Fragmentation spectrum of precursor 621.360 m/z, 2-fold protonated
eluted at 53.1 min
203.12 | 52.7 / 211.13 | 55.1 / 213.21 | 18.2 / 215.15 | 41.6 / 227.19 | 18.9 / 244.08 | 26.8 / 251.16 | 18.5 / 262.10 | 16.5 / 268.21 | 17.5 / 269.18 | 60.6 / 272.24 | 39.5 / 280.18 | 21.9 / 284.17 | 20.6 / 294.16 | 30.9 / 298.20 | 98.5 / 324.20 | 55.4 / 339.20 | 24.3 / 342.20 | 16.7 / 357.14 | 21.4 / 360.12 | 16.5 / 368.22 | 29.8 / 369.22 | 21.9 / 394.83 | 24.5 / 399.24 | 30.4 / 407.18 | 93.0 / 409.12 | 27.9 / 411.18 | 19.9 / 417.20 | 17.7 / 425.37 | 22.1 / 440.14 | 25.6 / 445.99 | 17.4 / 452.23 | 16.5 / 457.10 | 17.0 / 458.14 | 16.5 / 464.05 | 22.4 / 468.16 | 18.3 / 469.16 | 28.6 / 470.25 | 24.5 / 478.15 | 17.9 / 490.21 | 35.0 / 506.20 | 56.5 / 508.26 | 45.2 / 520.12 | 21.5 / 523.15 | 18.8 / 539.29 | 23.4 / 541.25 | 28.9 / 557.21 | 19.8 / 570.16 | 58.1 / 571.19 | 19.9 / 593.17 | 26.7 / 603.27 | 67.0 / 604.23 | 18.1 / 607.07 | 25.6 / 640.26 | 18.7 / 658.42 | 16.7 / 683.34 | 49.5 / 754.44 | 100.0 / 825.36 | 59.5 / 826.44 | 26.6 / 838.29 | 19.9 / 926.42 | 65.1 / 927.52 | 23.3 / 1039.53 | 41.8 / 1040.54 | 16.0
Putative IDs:
1. TTLTAAITTVLH (prob. 99%)
Mods: none
Chemical formula: C55H96N14O18
Calculated monoisotopic mass: 1240.7027 Da
Intensity explained: 41%
Bonds covered: 9 of 11
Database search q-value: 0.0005
Protein: Elongation factor Tu (tuf, P33166)
Species: Bacillus subtilis
Precursor neutral mass: 1240.705 Da
Specificity: one end was not made by the enzyme
Residues the ladder does not order: L11-H12
Interpreted peaks:
203.12  b2+
251.16  y2-H2O+
269.18  y2+
298.20  b3-H2O+
342.20  y6++
368.22  y3+
399.24  b4-H2O+
417.20  b4+
469.16  y4+
541.25  b6-H2O+
570.16  y5+
571.19  y5+ isotope
683.34  y6+
754.44  y7+
825.36  y8+
826.44  y8+ isotope
926.42  y9+
927.52  y9+ isotope
1039.53  y10+
1040.54  y10+ isotope

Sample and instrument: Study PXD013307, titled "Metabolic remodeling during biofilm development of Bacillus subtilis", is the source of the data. Species sampled: Bacillus subtilis subsp. subtilis NCIB 3610 = ATCC 6051 = DSM 10. Experimental condition: strain: NCIB 3610; material: pellicle biofilm cells; time: 32 h. Protease: trypsin. These are HCD spectra. Fragment tolerance: 0.5 m/z.